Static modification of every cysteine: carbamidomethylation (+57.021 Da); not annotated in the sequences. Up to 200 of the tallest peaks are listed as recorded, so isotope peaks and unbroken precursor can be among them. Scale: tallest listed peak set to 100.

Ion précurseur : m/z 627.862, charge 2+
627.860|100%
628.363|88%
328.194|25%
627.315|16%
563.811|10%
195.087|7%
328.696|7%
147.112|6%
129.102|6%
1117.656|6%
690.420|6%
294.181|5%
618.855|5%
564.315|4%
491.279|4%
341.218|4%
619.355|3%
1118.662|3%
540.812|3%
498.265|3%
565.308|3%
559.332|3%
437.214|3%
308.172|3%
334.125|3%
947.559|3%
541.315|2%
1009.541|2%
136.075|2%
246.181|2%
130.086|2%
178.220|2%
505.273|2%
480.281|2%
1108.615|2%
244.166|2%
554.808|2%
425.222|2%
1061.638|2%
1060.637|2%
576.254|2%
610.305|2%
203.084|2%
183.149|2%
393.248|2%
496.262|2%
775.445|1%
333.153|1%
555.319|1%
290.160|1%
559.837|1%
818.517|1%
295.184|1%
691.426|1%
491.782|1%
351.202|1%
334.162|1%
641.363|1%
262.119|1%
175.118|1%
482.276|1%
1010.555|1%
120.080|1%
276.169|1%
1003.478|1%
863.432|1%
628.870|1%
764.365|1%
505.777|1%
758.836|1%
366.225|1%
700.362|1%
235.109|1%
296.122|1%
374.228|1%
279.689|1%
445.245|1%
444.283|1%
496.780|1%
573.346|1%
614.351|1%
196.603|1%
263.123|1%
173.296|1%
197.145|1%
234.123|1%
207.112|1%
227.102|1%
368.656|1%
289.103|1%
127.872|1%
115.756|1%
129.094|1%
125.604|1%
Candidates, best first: {"HGLEKPISFVK": 0.99}
Formula: C59H95N15O15 | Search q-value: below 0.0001 | Taxon: Homo sapiens | Residues the ladder does not order: P6-I7
Fragment assignments: precursor++ 627.86, precursor++ iso1 628.36, b2 195.09, y1 147.11, y1-H2O 129.10, y10 1117.66, y6 690.42, precursor-H2O++ 618.86, precursor-H2O++ iso1 619.36, y10 iso1 1118.66, b5 565.31, y10++ 559.33, b4 437.21, b3 308.17, y8 947.56, b9 1009.54, y2 246.18, y1-NH3 130.09, b9++ 505.27, y4 480.28, b10 1108.62, b10++ 554.81, y9 iso1 1061.64, y9 1060.64, y3 393.25, b7 775.45, b3-H2O 290.16, y10++ iso1 559.84, y7 818.52, y6 iso1 691.43, immonium F 120.08, precursor++ iso2 628.87, b9++ iso1 505.78, int PISF 445.25

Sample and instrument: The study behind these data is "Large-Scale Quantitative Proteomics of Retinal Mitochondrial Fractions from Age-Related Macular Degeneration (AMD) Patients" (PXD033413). Taxonomy: Homo sapiens. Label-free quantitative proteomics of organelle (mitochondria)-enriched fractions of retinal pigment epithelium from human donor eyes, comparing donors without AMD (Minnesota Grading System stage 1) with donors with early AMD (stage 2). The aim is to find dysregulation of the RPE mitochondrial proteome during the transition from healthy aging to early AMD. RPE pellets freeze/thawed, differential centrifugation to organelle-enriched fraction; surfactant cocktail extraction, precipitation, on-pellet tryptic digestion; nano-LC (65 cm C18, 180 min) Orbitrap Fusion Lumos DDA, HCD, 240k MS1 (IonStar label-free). Cleaved with trypsin. Acquisition instrument: Orbitrap Fusion Lumos.